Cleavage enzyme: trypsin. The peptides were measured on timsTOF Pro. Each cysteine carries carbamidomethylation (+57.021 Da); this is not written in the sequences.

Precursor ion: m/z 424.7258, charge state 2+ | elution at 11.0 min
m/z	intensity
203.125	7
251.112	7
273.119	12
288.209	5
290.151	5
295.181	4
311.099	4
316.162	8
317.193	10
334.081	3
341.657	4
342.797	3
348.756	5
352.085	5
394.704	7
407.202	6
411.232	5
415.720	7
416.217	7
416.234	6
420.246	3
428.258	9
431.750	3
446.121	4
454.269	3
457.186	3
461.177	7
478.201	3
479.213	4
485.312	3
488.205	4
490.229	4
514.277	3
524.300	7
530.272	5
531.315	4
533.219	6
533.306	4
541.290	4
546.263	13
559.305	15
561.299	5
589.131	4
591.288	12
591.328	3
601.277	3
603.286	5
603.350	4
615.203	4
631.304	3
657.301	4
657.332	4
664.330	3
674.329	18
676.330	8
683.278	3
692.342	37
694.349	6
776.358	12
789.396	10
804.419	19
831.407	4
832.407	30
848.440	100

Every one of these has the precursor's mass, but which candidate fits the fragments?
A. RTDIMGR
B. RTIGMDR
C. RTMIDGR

Candidate B, RTIGMDR. Counting the matched b and y ions gives 3 for A, 7 for B and 3 for C.

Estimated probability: 0.99
Annotation: y(2) = 290.151, y(4) = 478.201, y(5) = 591.288, y(6) = 692.342, b(4) = 428.258, b(5) = 559.305, b(6) = 674.329, y(2)-NH3 = 273.119, y(4)-NH3 = 461.177, b(4)-NH3 = 411.232, b(5)-H2O = 541.290, b(6)-NH3 = 657.301, parent-H2O^2 = 415.720, parent-NH3^2 = 416.217, parent = 848.440